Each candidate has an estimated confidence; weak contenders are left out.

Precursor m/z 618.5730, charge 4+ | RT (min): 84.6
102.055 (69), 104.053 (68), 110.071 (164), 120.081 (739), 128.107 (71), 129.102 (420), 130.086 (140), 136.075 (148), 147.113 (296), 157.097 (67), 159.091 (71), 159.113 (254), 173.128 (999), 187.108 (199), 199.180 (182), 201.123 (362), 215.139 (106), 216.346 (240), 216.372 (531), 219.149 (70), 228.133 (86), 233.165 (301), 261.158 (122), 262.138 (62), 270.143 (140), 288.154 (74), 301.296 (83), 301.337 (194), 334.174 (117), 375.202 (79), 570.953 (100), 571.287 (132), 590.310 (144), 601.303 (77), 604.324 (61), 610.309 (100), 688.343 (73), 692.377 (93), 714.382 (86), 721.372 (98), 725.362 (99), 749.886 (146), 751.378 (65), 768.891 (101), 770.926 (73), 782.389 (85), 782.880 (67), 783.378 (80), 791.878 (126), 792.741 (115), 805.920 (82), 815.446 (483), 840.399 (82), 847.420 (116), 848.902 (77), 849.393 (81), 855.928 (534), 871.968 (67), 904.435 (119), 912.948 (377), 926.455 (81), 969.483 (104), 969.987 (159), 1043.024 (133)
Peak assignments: 147.113: y(1) | 262.138: y(2) | 692.377: y(11)++ | 749.886: y(12)++ | 855.928: y(14)++ | 570.953: y(14)+++ | 912.948: y(15)++ | 969.483: y(16)++ | 1043.024: y(17)++ | 201.123: b(2) | 288.154: b(3) | 129.102: y(1)-H2O | 130.086: y(1)-NH3 | 847.420: y(14)-NH3++ | 904.435: y(15)-NH3++ | 270.143: b(3)-H2O | 173.128: a(2) | 159.113: int. SV-CO | 187.108: int. SV | 228.133: int. IN | 233.165: int. FI-CO | 261.158: int. FI | 334.174: int. SVF | 375.202: int. FIN | 110.071: Imm-H | 120.081: Imm-F | 571.287: y(14)+++ isotope | 969.987: y(16)++ isotope
Suggested sequence: SISVFINPDDVTRPHFRIDDK - firm
Molecular formula: C110H171N31O34
Theoretical neutral mass: 2470.2605 Da
Organism: Mus musculus
Neutral mass: 2470.263 Da
Residues the ladder does not order: S1-I2, P8-D9, V11-D19

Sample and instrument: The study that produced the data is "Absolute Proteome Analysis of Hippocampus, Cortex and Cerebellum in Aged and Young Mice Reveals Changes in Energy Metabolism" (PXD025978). The sample was prepared from Mus musculus. Conditions of this sample: strain: C57BL/10J; extract: SDS lysate, MED FASP LysC and trypsin digest. The digestion used trypsin. Instrument and fragmentation method: Q Exactive HF, HCD.